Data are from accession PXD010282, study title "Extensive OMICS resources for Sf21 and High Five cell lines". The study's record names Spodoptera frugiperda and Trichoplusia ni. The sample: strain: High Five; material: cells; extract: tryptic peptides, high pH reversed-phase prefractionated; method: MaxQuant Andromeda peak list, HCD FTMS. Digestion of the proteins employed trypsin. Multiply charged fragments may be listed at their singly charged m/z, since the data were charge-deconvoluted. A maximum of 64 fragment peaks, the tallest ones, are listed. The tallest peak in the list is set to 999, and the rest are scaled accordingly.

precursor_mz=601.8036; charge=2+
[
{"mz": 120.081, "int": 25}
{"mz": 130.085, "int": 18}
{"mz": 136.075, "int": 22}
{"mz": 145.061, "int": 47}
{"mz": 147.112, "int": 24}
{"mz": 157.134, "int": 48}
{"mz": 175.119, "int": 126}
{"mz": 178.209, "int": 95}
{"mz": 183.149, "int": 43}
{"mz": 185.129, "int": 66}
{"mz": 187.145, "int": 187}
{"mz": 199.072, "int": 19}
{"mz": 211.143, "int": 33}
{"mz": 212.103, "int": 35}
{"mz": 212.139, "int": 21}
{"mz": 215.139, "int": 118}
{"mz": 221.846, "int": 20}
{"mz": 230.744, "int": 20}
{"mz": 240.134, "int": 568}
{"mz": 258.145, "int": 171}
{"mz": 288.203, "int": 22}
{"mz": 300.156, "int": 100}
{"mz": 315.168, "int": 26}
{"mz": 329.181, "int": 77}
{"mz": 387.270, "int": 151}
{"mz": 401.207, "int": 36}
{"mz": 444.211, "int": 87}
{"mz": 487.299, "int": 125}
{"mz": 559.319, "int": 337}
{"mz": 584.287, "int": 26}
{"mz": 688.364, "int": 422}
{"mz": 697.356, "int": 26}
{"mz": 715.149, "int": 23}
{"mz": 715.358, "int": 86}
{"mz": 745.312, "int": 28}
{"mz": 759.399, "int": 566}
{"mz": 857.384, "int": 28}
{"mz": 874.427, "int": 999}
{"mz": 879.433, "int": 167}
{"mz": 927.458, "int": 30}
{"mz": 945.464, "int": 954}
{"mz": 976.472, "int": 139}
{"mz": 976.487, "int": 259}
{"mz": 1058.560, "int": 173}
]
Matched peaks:
| m/z | ion |
|---|---|
| 874.427 | y(8) |
| 945.464 | y(9) |
| 240.134 | b(2)-H2O |
| 759.399 | y(7) |
| 688.364 | y(6) |
| 559.319 | y(5) |
| 258.145 | b(2) |
| 387.270 | y(3) |
| 175.119 | y(1) |
| 300.156 | internal LAD |
| 444.211 | b(4) |
| 329.181 | b(3) |
| 185.129 | internal LA |
| 157.134 | internal LA-CO |
| 145.061 | b(1) |
| 927.458 | y(9)-H2O |
| 288.203 | y(2) |
Possible peptides: {"[+43.0058]-TLADAEGDVLR": "fairly high, 90%"}
Theoretical neutral mass: 1201.5939 Da; Precursor error: -1.0 ppm; Explained intensity: 72%; Bond coverage: 9 of 10; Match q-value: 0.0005; Residues the ladder does not order: G7-D8